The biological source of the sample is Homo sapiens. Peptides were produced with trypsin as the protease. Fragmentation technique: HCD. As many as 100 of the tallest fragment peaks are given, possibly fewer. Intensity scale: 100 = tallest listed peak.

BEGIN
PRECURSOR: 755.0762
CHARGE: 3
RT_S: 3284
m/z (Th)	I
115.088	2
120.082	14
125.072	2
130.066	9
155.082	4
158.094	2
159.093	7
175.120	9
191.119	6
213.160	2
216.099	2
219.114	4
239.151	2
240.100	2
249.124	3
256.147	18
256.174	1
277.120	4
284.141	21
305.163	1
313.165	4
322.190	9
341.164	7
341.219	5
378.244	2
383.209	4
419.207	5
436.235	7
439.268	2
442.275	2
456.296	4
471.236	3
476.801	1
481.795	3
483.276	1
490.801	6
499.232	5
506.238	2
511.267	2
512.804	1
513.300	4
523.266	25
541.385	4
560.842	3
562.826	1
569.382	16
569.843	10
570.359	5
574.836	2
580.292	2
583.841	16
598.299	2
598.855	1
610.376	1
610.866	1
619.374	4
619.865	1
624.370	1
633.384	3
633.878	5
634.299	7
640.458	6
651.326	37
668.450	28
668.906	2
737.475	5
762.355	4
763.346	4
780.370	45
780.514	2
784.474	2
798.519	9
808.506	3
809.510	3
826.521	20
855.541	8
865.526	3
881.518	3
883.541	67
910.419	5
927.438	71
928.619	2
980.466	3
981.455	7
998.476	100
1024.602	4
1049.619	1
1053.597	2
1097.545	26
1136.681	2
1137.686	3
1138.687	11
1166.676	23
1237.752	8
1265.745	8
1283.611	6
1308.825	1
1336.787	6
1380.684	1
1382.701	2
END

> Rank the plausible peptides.
VRSIIVSAGPWVAFEQSNFR
Assignment confidence: 0.99

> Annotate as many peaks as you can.
998.476 = y(8), 927.438 = y(7), 883.541 = b(9), 780.370 = y(6), 651.326 = y(5), 668.450 = b(6), 1097.545 = y(9), 523.266 = y(4), 1166.676 = b(11), 284.141 = int(PW), 826.521 = b(8), 256.147 = int(PW-CO), 569.382 = b(5), 583.841 = b(11)^2+, 120.082 = immonium F, 1138.687 = a(11), 322.190 = y(2), 175.120 = y(1), 1237.752 = a(12), 1265.745 = b(12), 159.093 = immonium W, 341.164 = int(GPW), 981.455 = y(8)-NH3, 436.235 = y(3), 634.299 = y(5)-NH3, 640.458 = a(6), 490.801 = b(10)^2+, 191.119 = int(AF-CO), 1336.787 = b(13), 737.475 = b(7)-H2O, 910.419 = y(7)-NH3, 419.207 = y(3)-NH3, 383.209 = int(PWV), 762.355 = y(6)-H2O, 456.296 = b(4), 277.120 = int(FE), 541.385 = a(5), 763.346 = y(6)-NH3, 219.114 = int(AF), 155.082 = int(GP), 249.124 = int(FE-CO), 865.526 = b(9)-H2O, 980.466 = y(8)-H2O, 481.795 = b(10)-H2O^2+, 808.506 = b(8)-H2O, 239.151 = b(2)-NH3, 442.275 = b(9)^2+, 574.836 = b(11)-H2O^2+, 213.160 = int(IV), 216.099 = int(QS), 506.238 = y(4)-NH3, 378.244 = b(7)^2+, 158.094 = y(1)-NH3, 439.268 = b(4)-NH3, 624.370 = b(12)-H2O^2+, 1380.684 = y(11), 305.163 = y(2)-NH3

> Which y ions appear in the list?
y1, y2, y3, y4, y5, y6, y7, y8, y9 and y11.

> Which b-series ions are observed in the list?
b4, b5, b6, b7, b8, b9, b10, b11, b12 and b13.

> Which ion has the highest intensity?
m/z 998.476 is labelled y(8), which refers to the last 8 residues (AFEQSNFR), charge 1+.

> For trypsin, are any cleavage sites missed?
1, located after R2.